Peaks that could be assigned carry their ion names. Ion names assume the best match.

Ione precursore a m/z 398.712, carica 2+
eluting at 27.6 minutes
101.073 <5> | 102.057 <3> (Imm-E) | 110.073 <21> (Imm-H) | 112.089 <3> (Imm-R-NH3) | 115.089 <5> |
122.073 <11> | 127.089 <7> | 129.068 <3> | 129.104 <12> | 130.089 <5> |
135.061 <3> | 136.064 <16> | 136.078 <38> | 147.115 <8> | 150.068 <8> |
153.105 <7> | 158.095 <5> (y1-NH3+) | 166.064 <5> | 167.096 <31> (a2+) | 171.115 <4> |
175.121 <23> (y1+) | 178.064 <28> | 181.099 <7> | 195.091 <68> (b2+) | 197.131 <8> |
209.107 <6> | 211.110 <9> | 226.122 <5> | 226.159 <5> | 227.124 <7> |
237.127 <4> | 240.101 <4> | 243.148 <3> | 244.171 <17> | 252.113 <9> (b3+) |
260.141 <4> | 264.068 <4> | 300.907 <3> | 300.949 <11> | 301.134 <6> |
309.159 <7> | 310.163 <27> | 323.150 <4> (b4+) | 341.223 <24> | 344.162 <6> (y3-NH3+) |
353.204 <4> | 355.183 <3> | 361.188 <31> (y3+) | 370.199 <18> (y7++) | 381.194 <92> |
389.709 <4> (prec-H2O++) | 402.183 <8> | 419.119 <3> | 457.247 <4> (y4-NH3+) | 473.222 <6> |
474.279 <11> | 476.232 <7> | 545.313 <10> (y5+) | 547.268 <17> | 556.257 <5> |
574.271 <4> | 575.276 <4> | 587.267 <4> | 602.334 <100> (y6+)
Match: GHGALGER [0.99]
Modifications: none
Molecular formula: C32H53N13O11
Matched intensity: 41%
Precursor neutral mass: 795.409 Da
Stretches of unproven order: G6-E7

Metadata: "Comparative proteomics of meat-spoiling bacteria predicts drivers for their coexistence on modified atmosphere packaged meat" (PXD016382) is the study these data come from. Sample conditions: material: bacterial cells; medium: meat simulation medium; time: exponential growth phase. Proteolysis was carried out with trypsin. Acquired on Q Exactive HF-X with HCD.